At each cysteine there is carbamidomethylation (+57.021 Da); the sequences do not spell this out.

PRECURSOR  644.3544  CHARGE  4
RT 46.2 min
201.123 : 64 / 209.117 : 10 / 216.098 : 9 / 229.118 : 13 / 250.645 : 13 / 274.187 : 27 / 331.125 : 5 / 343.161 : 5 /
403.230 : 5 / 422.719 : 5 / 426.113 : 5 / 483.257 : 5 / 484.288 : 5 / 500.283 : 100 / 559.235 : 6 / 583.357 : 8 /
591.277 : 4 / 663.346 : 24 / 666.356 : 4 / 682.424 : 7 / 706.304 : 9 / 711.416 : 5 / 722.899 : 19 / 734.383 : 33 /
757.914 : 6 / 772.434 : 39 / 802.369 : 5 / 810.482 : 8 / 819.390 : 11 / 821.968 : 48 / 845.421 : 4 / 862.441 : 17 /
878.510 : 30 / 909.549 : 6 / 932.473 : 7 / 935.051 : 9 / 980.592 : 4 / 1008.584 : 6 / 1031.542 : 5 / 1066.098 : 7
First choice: DINTDFLLVVLRDVVQAYPEVR
Certainty: 0.99
Alternatives: none
Modifications: none
Calculated monoisotopic mass: 2573.3853 Da
Share of listed intensity explained: 90%
Bond coverage: 17 of 21
Annotated peaks:
  201.123 a2
  216.098 internal NT
  229.118 b2
  250.645 y4 2+
  274.187 y2
  331.125 internal NTD
  343.161 b3
  403.230 y3
  422.719 y7-H2O 2+
  483.257 y4-NH3
  484.288 internal VLRD
  500.283 y4
  559.235 b5
  663.346 y5
  666.356 y11 2+
  706.304 b6
  722.899 y12 2+
  734.383 y6
  757.914 b13 2+
  772.434 y13 2+
  802.369 b7-NH3
  819.390 b7
  821.968 y14 2+
  845.421 y7-NH3
  862.441 y7
  878.510 y15 2+
  932.473 b8
  935.051 y16 2+
  1008.584 y17 2+
  1031.542 b9
  1066.098 y18 2+

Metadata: Sampled organism(s): Homo sapiens. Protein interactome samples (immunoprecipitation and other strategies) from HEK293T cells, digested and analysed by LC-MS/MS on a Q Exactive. Conditions of this sample: strain: HEK293T; material: cells; treatment: control immunoprecipitation. The protease here was trypsin. Acquired with HCD fragmentation.